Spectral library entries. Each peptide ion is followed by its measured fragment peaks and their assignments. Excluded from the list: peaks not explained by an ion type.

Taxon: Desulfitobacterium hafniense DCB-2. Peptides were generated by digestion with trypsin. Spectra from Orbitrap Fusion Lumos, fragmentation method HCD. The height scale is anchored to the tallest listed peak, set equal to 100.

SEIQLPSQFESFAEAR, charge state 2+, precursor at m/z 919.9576
101.072   15 <imm. Q>
120.082   11 <imm. F>
158.094   12 <y1-NH3+>
175.120   24 <y1+>
189.089   30 <a2+>
199.073   11 <b2-H2O+>
217.084   100 <b2+>
246.158   36 <y2+>
312.158   13 <b3-H2O+>
330.169   36 <b3+>
680.342   29 <y6+>
956.455   15 <y8+>
1171.551   12 <y10+>
1172.548   15 <y10+ isotope>
1268.599   73 <y11+>
Conf.: 99%

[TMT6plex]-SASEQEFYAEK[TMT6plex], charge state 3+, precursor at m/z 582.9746
101.072   4 <imm. Q>
102.056   13 <imm. E>
120.082   70 <imm. F>
136.077   64 <imm. Y>
207.115   9 <int. YA-CO>
230.172   38 <cleaved tag>
235.110   5 <int. YA>
240.100   7 <int. EQ-H2O>
258.111   8 <int. EQ>
283.147   9 <int. FY-CO>
311.142   3 <int. FY>
317.205   7 <b1+>
360.248   4 <a2+>
376.280   51 <y1+>
388.243   21 <b2+>
447.281   5 <a3+>
457.266   14 <b3-H2O+>
475.276   34 <b3+>
487.313   8 <y2-H2O+>
505.323   65 <y2+>
558.351   4 <y3-H2O+>
576.326   15 <a4+>
576.361   98 <y3+>
586.309   6 <b4-H2O+>
604.320   65 <b4+>
704.384   14 <a5+>
714.368   3 <b5-H2O+>
732.379   61 <b5+>
739.426   47 <y4+>
833.428   26 <a6+>
843.412   3 <b6-H2O+>
844.400   5 <b6-NH3+>
861.423   100 <b6+>
886.496   10 <y5+>
980.498   8 <a7+>
1008.492   19 <b7+>
Conf.: 99%

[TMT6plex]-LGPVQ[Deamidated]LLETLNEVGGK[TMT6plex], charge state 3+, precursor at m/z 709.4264
102.055   4 <imm. E>
187.145   7 <int. TL-CO>
213.088   10 <int. ET-H2O>
215.140   5 <int. TL>
216.099   3 <int. NE-CO>
226.083   7 <int. NE-H2O>
228.136   3 <int. LN>
230.171   28 <cleaved tag>
231.099   2 <int. ET>
243.135   9 <int. Q[Deamidated]L>
244.094   10 <int. NE>
326.173   11 <int. PVQ[Deamidated]>
343.257   10 <b1+>
357.179   6 <int. LNE>
376.278   13 <y1+>
400.279   10 <b2+>
433.301   20 <y2+>
458.227   4 <int. ETLN>
490.322   98 <y3+>
568.406   6 <a4+>
589.392   47 <y4+>
596.401   18 <b4+>
697.449   8 <a5+>
700.426   6 <y5-H2O+>
718.435   13 <y5+>
725.445   100 <b5+>
810.535   9 <a6+>
815.453   7 <y6-NH3+>
820.518   3 <b6-H2O+>
832.479   22 <y6+>
838.530   88 <b6+>
923.620   4 <a7+>
945.561   5 <y7+>
951.614   33 <b7+>
1029.587   2 <y8-NH3+>
1046.613   4 <y8+>
1052.663   3 <a8+>
1080.658   26 <b8+>
1163.696   20 <b9-H2O+>
1181.705   9 <b9+>
1294.790   2 <b10+>
Conf.: 99%

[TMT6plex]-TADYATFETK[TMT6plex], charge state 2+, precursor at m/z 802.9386
120.082   3 <imm. F>
136.077   4 <imm. Y>
221.130   3 <int. TF-CO>
230.172   71 <cleaved tag>
249.125   3 <int. TF>
303.225   14 <a1+>
331.221   23 <b1+>
350.137   3 <int. ADY>
374.263   6 <a2+>
376.279   22 <y1+>
384.247   2 <b2-H2O+>
402.258   13 <b2+>
477.328   29 <y2+>
499.276   2 <b3-H2O+>
517.287   100 <b3+>
588.361   4 <y3-H2O+>
606.371   17 <y3+>
652.356   9 <a4+>
680.351   32 <b4+>
723.394   8 <a5+>
751.389   32 <b5+>
753.441   19 <y4+>
793.933   5 <p-H2O++>
824.442   6 <a6+>
834.426   13 <b6-H2O+>
836.479   2 <y5-H2O+>
852.437   22 <b6+>
854.489   19 <y5+>
907.517   2 <y6-H2O+>
925.527   14 <y6+>
971.511   7 <a7+>
981.496   7 <b7-H2O+>
999.506   10 <b7+>
1070.582   2 <y7-H2O+>
1088.591   20 <y7+>
1100.555   4 <a8+>
1128.550   16 <b8+>
1203.618   7 <y8+>
1229.599   4 <b9+>
1274.656   7 <y9+>
Conf.: 99%

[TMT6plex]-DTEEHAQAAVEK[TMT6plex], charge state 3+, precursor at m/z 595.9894
101.072   29 <imm. Q>
110.072   99 <imm. H>
230.172   45 <cleaved tag>
345.201   8 <b1+>
376.279   40 <y1+>
421.202   58 <b5++>
456.721   13 <b6++>
505.323   37 <y2+>
520.751   20 <b7++>
521.251   25 <b7++ isotope>
547.296   7 <a3+>
556.269   10 <b8++>
575.293   41 <b3+>
604.392   25 <y3+>
675.429   40 <y4+>
676.341   22 <a4+>
704.336   100 <b4+>
746.466   33 <y5+>
813.398   9 <a5+>
841.396   16 <b5+>
874.528   9 <y6+>
912.438   8 <b6+>
Conf.: 99%

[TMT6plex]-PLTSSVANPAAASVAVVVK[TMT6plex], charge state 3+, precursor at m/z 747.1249
230.172   64 <cleaved tag>
240.136   41 <int. PAA>
283.142   14 <int. ANP>
311.174   10 <int. PAAA>
376.279   65 <y1+>
382.211   17 <int. VANP>
475.348   66 <y2+>
541.359   10 <b3+>
574.417   47 <y3+>
673.487   23 <y4+>
697.413   9 <b5-H2O+>
715.424   26 <b5+>
744.524   38 <y5+>
814.492   23 <b6+>
885.531   43 <b7+>
981.568   17 <b8-H2O+>
982.548   10 <b8-NH3+>
999.574   100 <b8+>
1001.667   8 <y8+>
Conf.: 99%